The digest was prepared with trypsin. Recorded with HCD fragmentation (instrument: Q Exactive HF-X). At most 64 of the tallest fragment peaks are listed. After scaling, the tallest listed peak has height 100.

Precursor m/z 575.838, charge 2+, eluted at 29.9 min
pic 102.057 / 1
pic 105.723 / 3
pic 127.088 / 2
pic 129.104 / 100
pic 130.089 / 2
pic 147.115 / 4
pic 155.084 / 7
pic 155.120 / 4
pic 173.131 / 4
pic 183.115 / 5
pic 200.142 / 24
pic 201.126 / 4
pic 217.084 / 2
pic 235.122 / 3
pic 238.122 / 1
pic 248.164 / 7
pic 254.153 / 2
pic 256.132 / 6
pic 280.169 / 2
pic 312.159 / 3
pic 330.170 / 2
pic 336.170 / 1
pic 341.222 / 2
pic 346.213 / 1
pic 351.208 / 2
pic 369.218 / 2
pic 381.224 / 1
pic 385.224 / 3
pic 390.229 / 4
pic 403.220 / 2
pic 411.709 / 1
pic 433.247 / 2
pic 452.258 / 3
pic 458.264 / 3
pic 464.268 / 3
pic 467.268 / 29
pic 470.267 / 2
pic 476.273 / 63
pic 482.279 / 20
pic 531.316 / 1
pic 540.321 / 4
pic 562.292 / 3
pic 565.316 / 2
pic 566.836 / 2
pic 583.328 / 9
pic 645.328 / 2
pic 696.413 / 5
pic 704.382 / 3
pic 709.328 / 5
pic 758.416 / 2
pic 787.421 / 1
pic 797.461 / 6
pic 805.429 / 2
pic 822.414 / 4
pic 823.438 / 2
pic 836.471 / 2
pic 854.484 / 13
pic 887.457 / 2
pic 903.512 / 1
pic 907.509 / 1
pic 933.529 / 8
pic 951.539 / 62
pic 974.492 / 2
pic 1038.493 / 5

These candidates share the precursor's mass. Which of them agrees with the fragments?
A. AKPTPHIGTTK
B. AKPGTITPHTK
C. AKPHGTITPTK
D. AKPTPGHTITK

Pick B, AKPGTITPHTK.

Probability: 0.99
Ions assigned: int(PG-CO) at 127.088, y1-H2O at 129.104, y1-NH3 at 130.089, y1 at 147.115, int(PG) at 155.084, b2-NH3 at 183.115, b2 at 200.142, int(PH) at 235.122, int(PGT-H2O) at 238.122, y2 at 248.164, int(PGT) at 256.132, b3-NH3 at 280.169, int(TPH) at 336.170, int(PGTI) at 369.218, y3 at 385.224, y7-H2O++ at 390.229, b9++ at 452.258, y4-H2O at 464.268, y9-H2O++ at 467.268, int(PGTIT) at 470.267, y9++ at 476.273, y4 at 482.279, y10-H2O++ at 531.316, y10++ at 540.321, y5-H2O at 565.316, p-H2O++ at 566.836, y5 at 583.328, y6 at 696.413, y7 at 797.461, y8-H2O at 836.471, y8 at 854.484, b9 at 903.512, y9-H2O at 933.529, y9 at 951.539